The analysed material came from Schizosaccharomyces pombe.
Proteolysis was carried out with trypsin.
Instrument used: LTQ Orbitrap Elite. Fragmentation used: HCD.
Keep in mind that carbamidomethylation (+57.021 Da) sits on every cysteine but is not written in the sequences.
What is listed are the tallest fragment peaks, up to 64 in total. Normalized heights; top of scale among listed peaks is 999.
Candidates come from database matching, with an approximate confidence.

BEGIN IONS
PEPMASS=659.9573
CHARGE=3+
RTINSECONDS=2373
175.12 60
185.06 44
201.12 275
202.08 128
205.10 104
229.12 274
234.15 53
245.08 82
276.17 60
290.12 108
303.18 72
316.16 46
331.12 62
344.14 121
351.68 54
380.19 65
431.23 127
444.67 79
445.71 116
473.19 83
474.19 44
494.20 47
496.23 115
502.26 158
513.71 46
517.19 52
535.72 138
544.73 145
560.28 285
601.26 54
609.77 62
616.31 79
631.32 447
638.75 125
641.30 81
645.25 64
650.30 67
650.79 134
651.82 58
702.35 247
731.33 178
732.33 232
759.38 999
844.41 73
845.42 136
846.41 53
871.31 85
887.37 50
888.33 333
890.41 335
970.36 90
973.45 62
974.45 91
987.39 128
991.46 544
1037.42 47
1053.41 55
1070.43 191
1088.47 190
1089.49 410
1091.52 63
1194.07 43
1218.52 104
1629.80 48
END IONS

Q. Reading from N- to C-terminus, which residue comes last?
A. Residue: arginine (R).

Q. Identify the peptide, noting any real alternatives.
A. SNEGEQNEVTMGAAEQQR (99%)

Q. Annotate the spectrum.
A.
mz,ion
175.12,y1
185.06,b2-17
201.12,int(VT)
202.08,b2
229.12,int(EV)
290.12,int(TMG)
303.18,y2
316.16,y5^2+
331.12,b3
351.68,y6^2+
380.19,y7^2+
431.23,y3
445.71,y8^2+
496.23,y9^2+
517.19,b5
560.28,y4
631.32,y5
645.25,b6
702.35,y6
731.33,y13^2+
759.38,y7
871.31,b8-17
888.33,b8
890.41,y8
970.36,b9-17
973.45,y9-18
974.45,y9-17
987.39,b9
991.46,y9
1070.43,b10-18
1088.47,b10

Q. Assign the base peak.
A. The peak at m/z 759.38 is the ion y7, which here means the last 7 residues (GAAEQQR), charge 1+.

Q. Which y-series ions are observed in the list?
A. y1, y2, y3, y4, y5, y6, y7, y8, y9 and y13.